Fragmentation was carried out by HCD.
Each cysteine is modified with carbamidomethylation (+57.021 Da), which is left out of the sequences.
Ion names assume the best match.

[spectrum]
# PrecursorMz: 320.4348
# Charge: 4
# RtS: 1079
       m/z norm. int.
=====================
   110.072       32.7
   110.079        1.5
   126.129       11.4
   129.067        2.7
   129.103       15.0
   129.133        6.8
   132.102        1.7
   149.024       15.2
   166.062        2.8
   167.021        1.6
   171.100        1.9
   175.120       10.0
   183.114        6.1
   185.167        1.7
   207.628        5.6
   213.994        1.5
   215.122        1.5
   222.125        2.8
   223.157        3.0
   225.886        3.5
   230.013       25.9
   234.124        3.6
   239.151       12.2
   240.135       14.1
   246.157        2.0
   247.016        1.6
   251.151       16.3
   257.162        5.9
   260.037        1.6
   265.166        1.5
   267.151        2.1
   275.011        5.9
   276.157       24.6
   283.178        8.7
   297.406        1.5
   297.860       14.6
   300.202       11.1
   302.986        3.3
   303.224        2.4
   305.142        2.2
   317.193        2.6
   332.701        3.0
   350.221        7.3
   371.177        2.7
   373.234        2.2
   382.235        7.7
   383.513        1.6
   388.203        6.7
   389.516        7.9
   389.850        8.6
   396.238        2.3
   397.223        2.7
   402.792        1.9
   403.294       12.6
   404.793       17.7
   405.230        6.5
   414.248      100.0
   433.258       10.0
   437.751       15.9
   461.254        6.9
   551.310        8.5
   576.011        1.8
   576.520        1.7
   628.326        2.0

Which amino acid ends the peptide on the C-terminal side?
Arginine [R].

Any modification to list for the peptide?
None to report.

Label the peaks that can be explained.
110.07 Imm-H
175.12 y_1
207.63 y_4^2
223.16 int LH-CO
239.15 b_2-H2O
240.14 b_2-NH3
246.16 y_2
251.15 int LH
257.16 b_2
276.16 y_5^2
317.19 y_3
332.70 y_6^2
350.22 int VLH
371.18 b_3-NH3
382.24 y_7^2
388.20 b_3
396.24 y_4-H2O
397.22 y_4-NH3
414.25 y_4
437.75 y_8-NH3^2
551.31 y_5

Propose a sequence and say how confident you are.
KQMQVLHPAAR 0.99

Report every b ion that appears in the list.
b2 and b3.